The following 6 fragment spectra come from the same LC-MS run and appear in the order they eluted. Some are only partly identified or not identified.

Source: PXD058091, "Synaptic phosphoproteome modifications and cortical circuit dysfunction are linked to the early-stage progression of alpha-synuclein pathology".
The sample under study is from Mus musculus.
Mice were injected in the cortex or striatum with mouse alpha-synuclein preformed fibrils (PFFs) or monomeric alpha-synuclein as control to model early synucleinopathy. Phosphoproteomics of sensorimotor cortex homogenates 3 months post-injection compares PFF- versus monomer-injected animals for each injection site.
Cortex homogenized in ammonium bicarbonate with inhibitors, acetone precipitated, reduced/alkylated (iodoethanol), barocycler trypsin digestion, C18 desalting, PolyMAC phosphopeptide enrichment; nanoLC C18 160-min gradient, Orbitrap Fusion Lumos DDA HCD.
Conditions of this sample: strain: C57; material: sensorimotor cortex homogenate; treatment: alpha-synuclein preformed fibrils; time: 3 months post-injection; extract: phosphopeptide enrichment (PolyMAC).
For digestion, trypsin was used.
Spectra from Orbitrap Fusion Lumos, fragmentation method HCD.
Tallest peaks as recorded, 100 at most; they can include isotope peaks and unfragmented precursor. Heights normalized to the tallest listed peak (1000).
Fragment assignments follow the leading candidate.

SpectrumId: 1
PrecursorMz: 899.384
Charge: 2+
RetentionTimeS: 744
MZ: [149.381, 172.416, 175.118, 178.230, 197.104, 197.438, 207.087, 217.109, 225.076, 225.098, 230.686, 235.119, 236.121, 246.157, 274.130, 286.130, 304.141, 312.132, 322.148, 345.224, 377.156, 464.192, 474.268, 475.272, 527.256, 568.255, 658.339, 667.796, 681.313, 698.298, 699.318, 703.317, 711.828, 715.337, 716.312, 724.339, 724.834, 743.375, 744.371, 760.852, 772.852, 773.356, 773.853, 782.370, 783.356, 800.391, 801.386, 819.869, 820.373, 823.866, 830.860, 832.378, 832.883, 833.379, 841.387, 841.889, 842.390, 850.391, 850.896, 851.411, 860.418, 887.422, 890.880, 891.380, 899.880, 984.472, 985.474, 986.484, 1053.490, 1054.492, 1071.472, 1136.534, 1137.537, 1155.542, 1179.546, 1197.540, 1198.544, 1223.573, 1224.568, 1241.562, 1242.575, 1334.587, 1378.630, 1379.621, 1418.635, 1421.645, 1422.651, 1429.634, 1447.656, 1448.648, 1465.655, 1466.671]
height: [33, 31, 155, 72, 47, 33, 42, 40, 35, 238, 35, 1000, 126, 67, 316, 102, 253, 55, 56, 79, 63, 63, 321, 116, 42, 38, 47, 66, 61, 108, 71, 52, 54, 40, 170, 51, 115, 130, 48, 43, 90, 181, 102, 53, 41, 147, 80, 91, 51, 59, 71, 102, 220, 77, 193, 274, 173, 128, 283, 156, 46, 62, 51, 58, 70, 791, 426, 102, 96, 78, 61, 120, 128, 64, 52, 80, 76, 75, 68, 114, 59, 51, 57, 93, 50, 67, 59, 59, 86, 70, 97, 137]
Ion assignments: b2 = 235.119, y10 = 984.472, y10 M+1 = 985.474, y4 = 474.268, b3-18 = 304.141, int. SH = 225.098, b7-98 = 716.312, y1 = 175.118, y8 = 800.391, y7 = 743.375, parent-98^2 = 850.391, b2 M+1 = 236.121, y4 M+1 = 475.272, y13-98 = 1241.562, y10 M+2 = 986.484, y15-98 = 1465.655, y11-98 = 1053.490, y14-98 M+1 = 1379.621, y3 = 345.224, y11-98 M+1 = 1054.492, y16^2 = 830.860, y2 = 246.157, y9 = 887.422, y13-98 M+1 = 1242.575, parent-17^2 M+1 = 891.380, y14-98 = 1378.630, b3 = 322.148, int. SHS = 312.132, y8-18 = 782.370, parent-17^2 = 890.880, int. SH-28 = 197.104, y11-98^2 = 527.256, int. SH-18 = 207.087, y8-17 = 783.356, b2-18 = 217.109
First choice: HPSHSTS[Phospho]PSGPGDEVAR - 95%
Mods: phosphorylation on S7 | Organism: Mus musculus | Neutral mass: 1796.753 Da | Residues whose order the peaks leave open: H4-S7, P11-D13

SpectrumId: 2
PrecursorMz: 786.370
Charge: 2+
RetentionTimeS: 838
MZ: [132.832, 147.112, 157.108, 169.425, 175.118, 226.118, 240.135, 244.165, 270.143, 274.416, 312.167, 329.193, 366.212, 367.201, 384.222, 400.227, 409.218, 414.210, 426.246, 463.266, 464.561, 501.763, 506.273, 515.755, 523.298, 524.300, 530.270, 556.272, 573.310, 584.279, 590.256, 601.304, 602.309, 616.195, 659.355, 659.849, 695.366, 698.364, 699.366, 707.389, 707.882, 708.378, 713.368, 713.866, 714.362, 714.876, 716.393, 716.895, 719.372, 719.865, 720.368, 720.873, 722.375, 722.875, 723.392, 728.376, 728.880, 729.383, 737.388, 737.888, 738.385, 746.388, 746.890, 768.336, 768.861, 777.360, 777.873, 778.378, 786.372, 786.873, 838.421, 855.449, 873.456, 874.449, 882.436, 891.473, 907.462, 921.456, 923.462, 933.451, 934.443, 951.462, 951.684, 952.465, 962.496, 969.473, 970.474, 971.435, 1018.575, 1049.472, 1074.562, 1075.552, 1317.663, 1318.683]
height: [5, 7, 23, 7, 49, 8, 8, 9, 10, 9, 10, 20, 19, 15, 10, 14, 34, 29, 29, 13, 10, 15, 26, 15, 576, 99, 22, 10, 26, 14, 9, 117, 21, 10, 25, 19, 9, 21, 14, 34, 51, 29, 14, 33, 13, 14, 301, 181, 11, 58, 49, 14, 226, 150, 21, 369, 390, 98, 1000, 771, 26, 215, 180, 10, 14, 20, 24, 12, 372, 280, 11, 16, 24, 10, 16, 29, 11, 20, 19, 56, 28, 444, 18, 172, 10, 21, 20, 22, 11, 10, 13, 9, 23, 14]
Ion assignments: parent-98^2 = 737.388, parent-98^2 M+1 = 737.888, y5 = 523.298, b11-98 = 951.462, parent^2 = 786.372, parent^2 M+1 = 786.873, b11-98 M+1 = 952.465, b7 = 601.304, y5 M+1 = 524.300, y1 = 175.118, y4-17 = 409.218, y4 = 426.246, a7 = 573.310, y5-17 = 506.273, parent-98^2 M+2 = 738.385, y9-98 = 873.456, y1-18 = 157.108, y15-98 = 1317.663, y9 = 971.435, b6 = 530.270, b7 M+1 = 602.309, b8 = 698.364, parent-18^2 = 777.360, y3 = 329.193, b10 = 882.436, b7-17 = 584.279, b8 M+1 = 699.366, y3-17 = 312.167, int. AAP = 240.135
First choice: RGSSAAAPPSS[Phospho]PPPGR - 98%
Mods: phosphorylation on S11 | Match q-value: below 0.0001 | Organism: Mus musculus | Neutral mass: 1570.725 Da | Residues whose order the peaks leave open: R1-A6, P9-S10, P14-G15

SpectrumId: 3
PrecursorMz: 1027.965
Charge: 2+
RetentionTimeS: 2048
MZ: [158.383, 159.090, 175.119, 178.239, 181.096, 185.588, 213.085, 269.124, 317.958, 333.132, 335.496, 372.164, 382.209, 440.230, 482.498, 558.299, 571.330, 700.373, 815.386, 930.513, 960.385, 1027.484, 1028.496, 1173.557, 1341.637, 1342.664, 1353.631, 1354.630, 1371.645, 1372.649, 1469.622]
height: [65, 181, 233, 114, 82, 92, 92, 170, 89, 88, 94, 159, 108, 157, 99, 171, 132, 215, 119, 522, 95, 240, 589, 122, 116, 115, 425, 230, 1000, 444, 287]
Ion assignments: y13-98 = 1371.645, y13-98 M+1 = 1372.649, y13 = 1469.622, y1 = 175.119, y6 = 700.373, Imm-W = 159.090, int. GNP = 269.124, b3 = 372.164, y5 = 571.330, y11-98 = 1173.557
First choice: WGQTLPTTS[Phospho]STDEGNPKR - 30%; or WGQTLPTTSS[Phospho]TDEGNPKR - 25%; or WGQTLPTTSST[Phospho]DEGNPKR - 15%; or WGQTLPTT[Phospho]SSTDEGNPKR - 15%
The site of the modification is ambiguous.
Neutral mass: 2053.915 Da

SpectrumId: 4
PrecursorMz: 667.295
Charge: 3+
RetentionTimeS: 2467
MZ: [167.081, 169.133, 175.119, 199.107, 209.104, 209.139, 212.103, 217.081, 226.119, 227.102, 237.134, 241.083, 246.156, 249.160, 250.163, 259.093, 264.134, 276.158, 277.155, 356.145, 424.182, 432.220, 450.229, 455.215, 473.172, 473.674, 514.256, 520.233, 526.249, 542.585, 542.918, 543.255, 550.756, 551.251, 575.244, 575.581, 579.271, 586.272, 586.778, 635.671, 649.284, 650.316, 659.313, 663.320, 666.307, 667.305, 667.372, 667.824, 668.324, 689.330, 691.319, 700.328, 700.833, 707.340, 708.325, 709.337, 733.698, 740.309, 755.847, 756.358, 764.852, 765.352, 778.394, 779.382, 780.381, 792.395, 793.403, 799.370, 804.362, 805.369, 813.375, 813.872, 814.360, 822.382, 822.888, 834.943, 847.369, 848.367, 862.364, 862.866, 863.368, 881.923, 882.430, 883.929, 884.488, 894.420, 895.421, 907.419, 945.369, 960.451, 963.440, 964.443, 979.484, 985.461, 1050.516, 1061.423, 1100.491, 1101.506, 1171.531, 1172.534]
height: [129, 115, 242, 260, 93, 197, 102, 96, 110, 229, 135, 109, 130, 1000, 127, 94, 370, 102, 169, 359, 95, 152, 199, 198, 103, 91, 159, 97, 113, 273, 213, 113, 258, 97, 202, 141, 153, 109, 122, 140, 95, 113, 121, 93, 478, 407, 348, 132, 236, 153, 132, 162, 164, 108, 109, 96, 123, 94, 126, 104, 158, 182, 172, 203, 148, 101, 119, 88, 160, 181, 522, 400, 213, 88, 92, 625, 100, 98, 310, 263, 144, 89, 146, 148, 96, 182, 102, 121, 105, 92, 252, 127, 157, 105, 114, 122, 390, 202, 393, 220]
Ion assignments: a2 = 249.160, y15-98^2 = 813.375, y15-98^2 M+1 = 813.872, y11-98 = 1171.531, y10-98 = 1100.491, int. PEE = 356.145, y15^2 = 862.364, y15^2 M+1 = 862.866, y10-98^2 = 550.756, y9-98 = 963.440, y1 = 175.119, y11-98 M+1 = 1172.534, y7 = 779.382, y15^3 = 575.244, y4 = 450.229, int. PEEV = 455.215, y8 = 894.420, y14-98^2 M+1 = 765.352, b2 = 277.155, y13-98^2 M+1 = 700.833, y13-98^2 = 700.328, y14-98^2 = 764.852, y5 = 579.271, y4-18 = 432.220, y7 M+1 = 780.381, y15^2 M+2 = 863.368, y15^3 M+1 = 575.581, a2 M+1 = 250.163, y9-98 M+1 = 964.443, y9 = 1061.423, y11-98^2 M+1 = 586.778, int. PEEVA = 526.249, y11-98^2 = 586.272, y8 M+1 = 895.421, y6-17 = 649.284, y13-18^2 = 740.309
First choice: YLPEEVAHS[Phospho]DISETSSR - 99%
Mods: phosphorylation on S9 | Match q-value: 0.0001 | Organism: Mus musculus | Neutral mass: 1998.863 Da | Residues whose order the peaks leave open: Y1-L2, P3-H8, I11-S12, T14-S16

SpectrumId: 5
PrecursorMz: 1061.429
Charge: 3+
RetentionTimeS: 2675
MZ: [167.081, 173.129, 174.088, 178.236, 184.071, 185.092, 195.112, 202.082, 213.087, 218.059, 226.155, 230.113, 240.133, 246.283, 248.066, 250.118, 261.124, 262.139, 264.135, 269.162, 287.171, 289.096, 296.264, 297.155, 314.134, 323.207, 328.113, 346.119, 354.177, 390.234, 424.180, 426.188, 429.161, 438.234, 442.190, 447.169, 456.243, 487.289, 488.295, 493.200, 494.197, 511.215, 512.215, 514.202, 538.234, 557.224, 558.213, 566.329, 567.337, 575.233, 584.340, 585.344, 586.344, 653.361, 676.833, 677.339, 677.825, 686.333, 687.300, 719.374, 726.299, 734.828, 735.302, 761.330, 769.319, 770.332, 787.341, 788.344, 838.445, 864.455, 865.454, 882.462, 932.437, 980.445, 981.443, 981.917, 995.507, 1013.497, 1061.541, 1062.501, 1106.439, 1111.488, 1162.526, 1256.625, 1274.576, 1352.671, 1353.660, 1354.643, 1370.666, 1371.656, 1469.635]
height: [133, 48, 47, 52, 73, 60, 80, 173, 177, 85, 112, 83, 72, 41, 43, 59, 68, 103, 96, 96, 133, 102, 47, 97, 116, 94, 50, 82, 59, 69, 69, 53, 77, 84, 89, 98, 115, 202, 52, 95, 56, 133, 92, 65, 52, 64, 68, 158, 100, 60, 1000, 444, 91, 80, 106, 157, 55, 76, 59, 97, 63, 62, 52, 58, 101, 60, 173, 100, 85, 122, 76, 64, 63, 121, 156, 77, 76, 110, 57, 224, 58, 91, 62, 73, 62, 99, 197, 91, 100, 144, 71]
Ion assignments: y5 = 584.340, y5 M+1 = 585.344, y4 = 487.289, b3 = 202.082, y5-18 = 566.329, y9 = 980.445, int. TDP = 314.134, y10-98 = 1013.497, y2 = 262.139, y5-18 M+1 = 567.337, y13-98 = 1370.666, int. TETD = 447.169, b4-18 = 297.155, int. PPK = 323.207, y10 = 1111.488, y5 M+2 = 586.344, int. PDTQ = 442.190, int. PPKD = 438.234, int. GAT = 230.113, int. GC[Carbamidomethyl]Q = 346.119, y6-98 = 653.361, int. TDPD = 429.161, b3-18 = 184.071, y3 = 390.234, b6-18 = 514.202, y9-98 = 882.462, y13^2 = 734.828, b5-18 = 354.177, b11 = 1106.439, b8 = 761.330, y4 M+1 = 488.295, int. DPD = 328.113, a3 = 174.088
First choice: GGSLGC[Carbamidomethyl]QTETDPDTQS[Phospho]PPYMGATS[Phospho]PPKDK - 80%; or GGSLGC[Carbamidomethyl]QTETDPDT[Phospho]QSPPYMGATS[Phospho]PPKDK - 5%
The site of the modification is ambiguous.
Organism: Mus musculus | Neutral mass: 3181.265 Da

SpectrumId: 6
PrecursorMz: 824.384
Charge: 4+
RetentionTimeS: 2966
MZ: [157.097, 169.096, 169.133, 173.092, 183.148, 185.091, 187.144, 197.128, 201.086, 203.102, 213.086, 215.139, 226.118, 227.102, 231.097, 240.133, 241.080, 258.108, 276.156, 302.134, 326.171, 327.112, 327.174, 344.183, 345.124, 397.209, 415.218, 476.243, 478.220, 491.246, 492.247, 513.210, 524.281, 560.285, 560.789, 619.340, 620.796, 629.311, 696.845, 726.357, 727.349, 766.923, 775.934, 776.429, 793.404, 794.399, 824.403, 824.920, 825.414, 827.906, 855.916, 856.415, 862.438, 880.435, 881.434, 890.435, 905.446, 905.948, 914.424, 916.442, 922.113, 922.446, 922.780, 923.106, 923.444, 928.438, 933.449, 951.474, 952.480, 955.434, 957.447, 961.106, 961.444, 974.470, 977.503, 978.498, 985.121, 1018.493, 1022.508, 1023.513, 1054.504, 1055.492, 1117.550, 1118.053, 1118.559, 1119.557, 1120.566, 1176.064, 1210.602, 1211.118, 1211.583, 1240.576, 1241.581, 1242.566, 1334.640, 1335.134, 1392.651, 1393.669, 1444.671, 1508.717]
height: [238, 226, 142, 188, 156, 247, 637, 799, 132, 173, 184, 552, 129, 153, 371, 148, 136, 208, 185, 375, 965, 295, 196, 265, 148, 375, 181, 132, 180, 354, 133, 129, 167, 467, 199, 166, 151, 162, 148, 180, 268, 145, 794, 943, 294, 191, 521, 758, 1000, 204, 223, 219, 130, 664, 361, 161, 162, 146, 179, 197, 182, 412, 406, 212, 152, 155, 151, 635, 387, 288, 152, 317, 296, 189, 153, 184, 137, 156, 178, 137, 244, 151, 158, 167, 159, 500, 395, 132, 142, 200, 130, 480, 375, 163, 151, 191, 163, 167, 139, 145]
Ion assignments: b3-18 = 326.171, b2-18 = 197.128, y8 = 880.435, a2 = 187.144, y9 = 951.474, b2 = 215.139, y11 = 1119.557, y11^2 = 560.285, y11 M+1 = 1120.566, y9 M+1 = 952.480, y7^2 = 397.209, int. TEA = 302.134, y8 M+1 = 881.434, y4 = 491.246, int. PSC[Carbamidomethyl]-18 = 327.112, y7 = 793.404, b3 = 344.183, y11^2 M+1 = 560.789, b3-18 M+1 = 327.174, y2 = 276.156, b4 = 415.218, y10 = 1022.508, y5 = 619.340, b25-18^2 = 1242.566, y27^3 = 928.438, y9-18 = 933.449, int. PAA = 240.133, int. PSC[Carbamidomethyl] = 345.124, y10 M+1 = 1023.513, y4 M+1 = 492.247, y9^2 = 476.243, y8-18 = 862.438
First choice: LTEAPSC[Carbamidomethyl]S[Phospho]VSISHVGPIADSSPAASSSKSQEK - 20%; or LTEAPSC[Carbamidomethyl]SVS[Phospho]ISHVGPIADSSPAASSSKSQEK - 20%; or LTEAPS[Phospho]C[Carbamidomethyl]SVSISHVGPIADSSPAASSSKSQEK - 20%; or LTEAPSC[Carbamidomethyl]SVSISHVGPIADSS[Phospho]PAASSSKSQEK - 15%
The site of the modification is ambiguous.
Neutral mass: 3293.507 Da